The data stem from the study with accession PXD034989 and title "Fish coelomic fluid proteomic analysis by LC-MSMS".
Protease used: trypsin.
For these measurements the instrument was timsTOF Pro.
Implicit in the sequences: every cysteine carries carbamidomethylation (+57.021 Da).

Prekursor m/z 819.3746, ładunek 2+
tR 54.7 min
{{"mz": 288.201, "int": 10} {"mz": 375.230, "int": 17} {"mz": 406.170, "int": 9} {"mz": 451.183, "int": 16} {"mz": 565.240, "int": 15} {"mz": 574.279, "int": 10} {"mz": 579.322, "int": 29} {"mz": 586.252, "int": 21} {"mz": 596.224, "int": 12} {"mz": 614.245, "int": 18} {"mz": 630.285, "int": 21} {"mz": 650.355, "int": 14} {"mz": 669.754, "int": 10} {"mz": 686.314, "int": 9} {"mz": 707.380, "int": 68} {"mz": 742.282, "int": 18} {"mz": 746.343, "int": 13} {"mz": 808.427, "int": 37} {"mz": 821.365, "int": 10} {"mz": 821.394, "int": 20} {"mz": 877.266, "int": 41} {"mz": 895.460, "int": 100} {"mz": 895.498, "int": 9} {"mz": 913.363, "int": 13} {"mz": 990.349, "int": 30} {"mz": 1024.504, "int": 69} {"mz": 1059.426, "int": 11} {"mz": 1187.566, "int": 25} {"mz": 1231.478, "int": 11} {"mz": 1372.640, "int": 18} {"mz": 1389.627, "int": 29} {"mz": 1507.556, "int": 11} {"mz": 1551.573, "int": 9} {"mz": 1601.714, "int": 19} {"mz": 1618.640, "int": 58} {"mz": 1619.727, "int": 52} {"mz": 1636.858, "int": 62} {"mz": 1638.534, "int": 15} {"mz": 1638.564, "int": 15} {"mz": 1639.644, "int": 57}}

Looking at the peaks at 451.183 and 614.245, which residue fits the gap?
The separation is 163.062, consistent with tyrosine (Y) at residue mass 163.063.

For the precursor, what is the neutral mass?
It is 1636.735 Da, since (m/z − 1.00728) × 2 gives that value.

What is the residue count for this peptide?
The peptide has 15 residues.

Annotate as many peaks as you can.
288.201 y2+ +IR, 375.230 y3+ +S, 579.322 y5+ +GF, 650.355 y6+ +A, 707.380 y7+ +G, 808.427 y8+ +T, 895.460 y9+ +S, 1024.504 y10+ +E, 1187.566 y11+ +Y, 1389.627 y13+ +SD, 451.183 b4+, 614.245 b5+ +Y, 1059.426 b10+, 686.314 y13-H2O++, 596.224 b5-H2O+, 913.363 b8-H2O+, 586.252 a5+

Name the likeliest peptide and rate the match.
FTSDYESTGAGFSIR, firm

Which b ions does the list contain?
b4, b5 and b10.

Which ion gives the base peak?
What appears at m/z 895.460 is y9+, namely the last 9 residues (STGAGFSIR), charge 1+.

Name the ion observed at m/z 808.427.
The identity of the m/z 808.427 peak is y8+: the last 8 residues (TGAGFSIR), charge 1+.